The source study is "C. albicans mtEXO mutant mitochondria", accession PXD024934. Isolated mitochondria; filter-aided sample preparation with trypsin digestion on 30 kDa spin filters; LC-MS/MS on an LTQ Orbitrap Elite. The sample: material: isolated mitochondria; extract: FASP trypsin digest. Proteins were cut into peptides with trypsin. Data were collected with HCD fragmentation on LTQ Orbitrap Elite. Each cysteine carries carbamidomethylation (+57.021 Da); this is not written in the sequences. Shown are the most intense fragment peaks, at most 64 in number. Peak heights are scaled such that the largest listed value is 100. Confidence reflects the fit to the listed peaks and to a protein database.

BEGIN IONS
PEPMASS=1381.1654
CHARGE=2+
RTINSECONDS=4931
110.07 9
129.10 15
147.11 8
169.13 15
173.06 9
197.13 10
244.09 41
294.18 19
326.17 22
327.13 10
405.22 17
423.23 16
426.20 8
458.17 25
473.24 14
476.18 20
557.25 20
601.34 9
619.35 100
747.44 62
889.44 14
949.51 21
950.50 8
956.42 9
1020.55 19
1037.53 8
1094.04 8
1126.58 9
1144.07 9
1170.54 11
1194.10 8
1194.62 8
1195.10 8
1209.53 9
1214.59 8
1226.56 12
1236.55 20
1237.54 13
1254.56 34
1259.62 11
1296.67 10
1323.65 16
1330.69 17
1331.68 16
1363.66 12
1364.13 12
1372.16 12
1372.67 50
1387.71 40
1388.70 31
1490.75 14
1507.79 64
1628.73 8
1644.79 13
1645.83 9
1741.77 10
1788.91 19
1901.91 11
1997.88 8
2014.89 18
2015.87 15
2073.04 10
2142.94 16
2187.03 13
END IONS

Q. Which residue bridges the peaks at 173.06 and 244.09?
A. Peak-to-peak difference 71.03; matches alanine (A), residue mass 71.04.

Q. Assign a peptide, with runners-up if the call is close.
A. DGAMTVNGNLGSHPNYLASDKPVEFK (strong, 90%)

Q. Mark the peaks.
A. 110.07 -> Imm-H, 129.10 -> y1-H2O+, 147.11 -> y1+, 169.13 -> PV-CO internal, 173.06 -> b2+, 197.13 -> PV internal, 244.09 -> b3+, 294.18 -> y2+, 326.17 -> PVE internal, 405.22 -> y3-H2O+, 423.23 -> y3+, 458.17 -> b5-H2O+, 473.24 -> PVEF internal, 476.18 -> b5+, 557.25 -> b6-H2O+, 601.34 -> y5-H2O+, 619.35 -> y5+, 747.44 -> y6+, 949.51 -> y8+, 956.42 -> b10-NH3+, 1020.55 -> y9+, 1094.04 -> y20++, 1194.10 -> y22++, 1226.56 -> a13+, 1236.55 -> b13-H2O+, 1237.54 -> b13-NH3+, 1254.56 -> b13+, 1259.62 -> y23++, 1296.67 -> y11+, 1323.65 -> y25++, 1372.16 -> parent-H2O++, 1372.67 -> parent-NH3++, 1490.75 -> y13-NH3+, 1507.79 -> y13+, 1628.73 -> b16+, 1741.77 -> b17+, 1788.91 -> y16+, 1997.88 -> b20-NH3+, 2014.89 -> b20+, 2073.04 -> y19+

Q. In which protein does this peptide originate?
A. Peroxisomal catalase (CAT1, O13289), residues 368 to 393.

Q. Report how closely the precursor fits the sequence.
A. Computed m/z 1381.1661, giving -0.5 ppm error.